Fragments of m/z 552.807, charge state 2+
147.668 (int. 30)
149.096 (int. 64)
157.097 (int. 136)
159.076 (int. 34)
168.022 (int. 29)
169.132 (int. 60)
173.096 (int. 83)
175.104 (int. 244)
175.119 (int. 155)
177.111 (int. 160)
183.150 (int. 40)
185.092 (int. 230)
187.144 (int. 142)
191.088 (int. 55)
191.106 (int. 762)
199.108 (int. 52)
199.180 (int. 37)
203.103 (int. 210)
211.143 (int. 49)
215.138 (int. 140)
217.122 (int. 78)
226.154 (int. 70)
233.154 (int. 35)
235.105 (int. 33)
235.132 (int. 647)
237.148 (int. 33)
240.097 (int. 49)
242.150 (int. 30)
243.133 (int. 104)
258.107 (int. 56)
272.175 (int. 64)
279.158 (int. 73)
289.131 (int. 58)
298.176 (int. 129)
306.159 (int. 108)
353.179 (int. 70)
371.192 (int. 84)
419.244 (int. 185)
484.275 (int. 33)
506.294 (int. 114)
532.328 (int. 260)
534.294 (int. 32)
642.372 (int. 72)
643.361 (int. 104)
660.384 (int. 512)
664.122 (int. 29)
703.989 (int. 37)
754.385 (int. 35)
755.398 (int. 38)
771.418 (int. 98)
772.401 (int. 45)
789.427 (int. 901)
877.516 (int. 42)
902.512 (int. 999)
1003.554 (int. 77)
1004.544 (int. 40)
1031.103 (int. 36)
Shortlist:
  TTLEQLLMR (prob. 0.99)
Monoisotopic mass: 1103.6009 Da
Share of listed intensity explained: 62%
Cleavages seen: 8 of 8
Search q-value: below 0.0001
Protein: Transformation/transcription domain-associated protein (TRRAP, Q9Y4A5)
Residues: 1208-1216
Species: Homo sapiens
Measured neutral mass: 1103.599 Da
Stretches of unproven order: none
Assignments: 175.104: a2, 175.119: y1, 185.092: b2-H2O, 187.144: internal TL-CO, 203.103: b2, 215.138: internal TL, 240.097: internal EQ-H2O, 242.150: internal QL, 243.133: internal LE, 258.107: internal EQ, 289.131: y2-NH3, 298.176: b3-H2O, 306.159: y2, 353.179: internal LEQ-H2O, 371.192: internal LEQ, 419.244: y3, 484.275: internal LEQL, 532.328: y4, 643.361: y5-NH3, 660.384: y5, 771.418: y6-H2O, 772.401: y6-NH3, 789.427: y6, 902.512: y7, 1003.554: y8

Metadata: Origin (species): Homo sapiens. Sample conditions: material: cells; extract: streptavidin pull-down of biotinylated proteins. The protease here was trypsin. Data were collected on Q Exactive HF. Where isotope peaks gave a fragment's charge, it was converted to its singly charged m/z.